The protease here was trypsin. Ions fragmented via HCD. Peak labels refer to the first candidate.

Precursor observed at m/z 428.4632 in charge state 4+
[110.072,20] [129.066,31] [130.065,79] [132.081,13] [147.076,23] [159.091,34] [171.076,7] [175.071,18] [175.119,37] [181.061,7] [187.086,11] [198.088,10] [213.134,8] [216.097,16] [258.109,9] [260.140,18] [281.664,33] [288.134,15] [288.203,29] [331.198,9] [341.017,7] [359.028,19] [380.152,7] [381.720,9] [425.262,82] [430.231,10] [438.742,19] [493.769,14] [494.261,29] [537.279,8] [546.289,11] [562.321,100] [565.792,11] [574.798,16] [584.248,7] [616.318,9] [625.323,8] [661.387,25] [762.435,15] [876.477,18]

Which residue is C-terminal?
Arginine, R.

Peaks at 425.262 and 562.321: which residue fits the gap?
The difference is 137.059, which corresponds to histidine (H), residue mass 137.059.

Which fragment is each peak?
y1: 175.12
y2: 288.20
y3: 425.26
y3++: 213.13
y4: 562.32
y4++: 281.66
y5: 661.39
y5++: 331.20
y6: 762.44
y6++: 381.72
y7: 876.48
y7++: 438.74
y9++: 546.29
y10++: 574.80
y11++: 625.32
b2: 175.07
y7-NH3++: 430.23
y8-H2O++: 493.77
y8-NH3++: 494.26
y9-H2O++: 537.28
y10-H2O++: 565.79
y11-H2O++: 616.32
b3-H2O: 258.11
a2: 147.08
SQ-H2O internal: 198.09
SQ internal: 216.10
TW-CO internal: 260.14
TW internal: 288.13
Imm-H: 110.07
Imm-W: 159.09

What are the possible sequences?
1. SSTWTGSQNTVHHIR 0.99

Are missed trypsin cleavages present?
None.

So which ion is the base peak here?
Assignment for m/z 562.321: y4, i.e. the last 4 residues (HHIR), charge 1+.